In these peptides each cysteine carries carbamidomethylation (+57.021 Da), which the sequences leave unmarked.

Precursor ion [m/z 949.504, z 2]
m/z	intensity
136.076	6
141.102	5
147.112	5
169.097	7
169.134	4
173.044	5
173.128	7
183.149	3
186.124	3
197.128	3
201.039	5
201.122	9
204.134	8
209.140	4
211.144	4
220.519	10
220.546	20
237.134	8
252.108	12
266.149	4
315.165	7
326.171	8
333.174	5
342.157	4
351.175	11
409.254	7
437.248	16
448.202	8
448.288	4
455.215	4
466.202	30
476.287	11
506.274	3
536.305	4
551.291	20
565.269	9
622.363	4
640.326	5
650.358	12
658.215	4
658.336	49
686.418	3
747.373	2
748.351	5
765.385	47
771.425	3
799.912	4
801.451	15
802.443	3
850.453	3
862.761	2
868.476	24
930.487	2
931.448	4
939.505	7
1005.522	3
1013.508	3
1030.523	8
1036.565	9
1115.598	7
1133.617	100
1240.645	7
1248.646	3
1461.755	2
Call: SIVHNVDPPAPLPLDEGK (99%)
Modified residues: none; Monoisotopic mass: 1896.9945 Da; Share of listed intensity explained: 82%; Backbone bonds with an ion: 15 of 17; Protein: ADP-ribosylation factor GTPase-activating protein (PF3D7_1244600, Q8I4Y5); Protein's organism: Plasmodium falciparum; Measured neutral mass: 1896.993 Da; Order not fixed by the main ion series: S1-I2, P13-L14
Ion assignments: y1 147.112 | y2 204.134 | y3 333.174 | y4 448.202 | y6 658.336 | y7 771.425 | y8 868.476 | y9 939.505 | y10 1036.565 | y11 1133.617 | y12 1248.646 | y14 1461.755 | y15^2+ 799.912 | b2 201.122 | b4 437.248 | b5 551.291 | b6 650.358 | b7 765.385 | b10 1030.523 | b12 1240.645 | y2-18 186.124 | y3-18 315.165 | y6-18 640.326 | y8-18 850.453 | y11-18 1115.598 | b7-18 747.373 | b7-17 748.351 | b10-17 1013.508 | a2 173.128 | a4 409.254 | a6 622.363 | PA-28 internal 141.102 | PA internal 169.097 | PL-28 internal 183.149 | VH-28 internal 209.140 | PL internal 211.144 | VH internal 237.134 | HN internal 252.108 | PPA internal 266.149 | PLD internal 326.171 | VHN internal 351.175 | HNVD internal 466.202 | PPAPL internal 476.287 | PLPLD internal 536.305

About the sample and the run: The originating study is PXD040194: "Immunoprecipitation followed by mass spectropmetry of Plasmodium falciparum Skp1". The sample originates from Plasmodium falciparum 3D7. The protein sample was treated with trypsin for digestion. Data were collected with HCD fragmentation on Q Exactive HF.